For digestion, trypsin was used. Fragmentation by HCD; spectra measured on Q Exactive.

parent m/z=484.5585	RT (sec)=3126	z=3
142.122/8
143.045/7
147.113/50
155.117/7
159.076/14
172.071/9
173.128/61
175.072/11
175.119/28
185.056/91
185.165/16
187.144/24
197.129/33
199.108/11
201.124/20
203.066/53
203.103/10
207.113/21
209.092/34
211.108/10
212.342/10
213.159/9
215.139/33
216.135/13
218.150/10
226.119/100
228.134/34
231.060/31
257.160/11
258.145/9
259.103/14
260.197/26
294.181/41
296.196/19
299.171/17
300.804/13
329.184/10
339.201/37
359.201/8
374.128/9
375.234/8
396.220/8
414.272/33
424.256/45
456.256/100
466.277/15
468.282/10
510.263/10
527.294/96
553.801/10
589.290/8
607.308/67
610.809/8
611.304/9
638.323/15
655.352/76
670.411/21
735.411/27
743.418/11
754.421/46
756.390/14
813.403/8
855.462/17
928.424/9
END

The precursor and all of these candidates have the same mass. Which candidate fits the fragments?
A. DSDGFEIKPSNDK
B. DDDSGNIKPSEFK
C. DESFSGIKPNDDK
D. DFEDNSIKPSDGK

The answer is DDDSGNIKPSEFK, option B.

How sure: confident, 99%
What each peak is: 147.113 y1, 294.181 y2, 510.263 y4, 607.308 y5, 735.411 y6, 553.801 y10²⁺, 611.304 y11²⁺, 231.060 b2, 589.290 y5-H2O, 359.201 y6-H2O²⁺, 203.066 a2